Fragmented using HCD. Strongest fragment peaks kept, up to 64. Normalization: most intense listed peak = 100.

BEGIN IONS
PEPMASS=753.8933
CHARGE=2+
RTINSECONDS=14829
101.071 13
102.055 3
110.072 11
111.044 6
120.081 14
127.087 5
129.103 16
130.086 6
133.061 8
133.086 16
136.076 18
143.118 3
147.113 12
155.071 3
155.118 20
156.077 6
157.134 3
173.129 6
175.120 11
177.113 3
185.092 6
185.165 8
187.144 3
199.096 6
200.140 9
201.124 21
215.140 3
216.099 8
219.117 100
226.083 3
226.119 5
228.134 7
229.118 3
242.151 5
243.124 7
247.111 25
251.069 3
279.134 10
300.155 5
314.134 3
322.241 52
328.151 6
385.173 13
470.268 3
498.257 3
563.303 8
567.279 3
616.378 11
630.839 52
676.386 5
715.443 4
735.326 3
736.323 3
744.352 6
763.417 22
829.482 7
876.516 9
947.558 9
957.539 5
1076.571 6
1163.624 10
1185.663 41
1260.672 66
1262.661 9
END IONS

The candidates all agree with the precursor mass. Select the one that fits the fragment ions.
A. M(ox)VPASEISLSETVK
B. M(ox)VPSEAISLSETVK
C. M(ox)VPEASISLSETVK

Option B.

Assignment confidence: almost certain
Annotation:
219.117 → a2
1260.672 → y12
630.839 → y12++
247.111 → b2
763.417 → y7
201.124 → internal IS
129.103 → y1-H2O
385.173 → internal PSEA
147.113 → y1
1163.624 → y11
876.516 → y8
947.558 → y9
563.303 → y5
130.086 → y1-NH3
1076.571 → y10
173.129 → internal IS-CO
744.352 → b7
185.092 → internal PS
676.386 → y6
567.279 → b6-CH4SO
314.134 → internal PSE
498.257 → internal PSEAI
102.055 → imm. E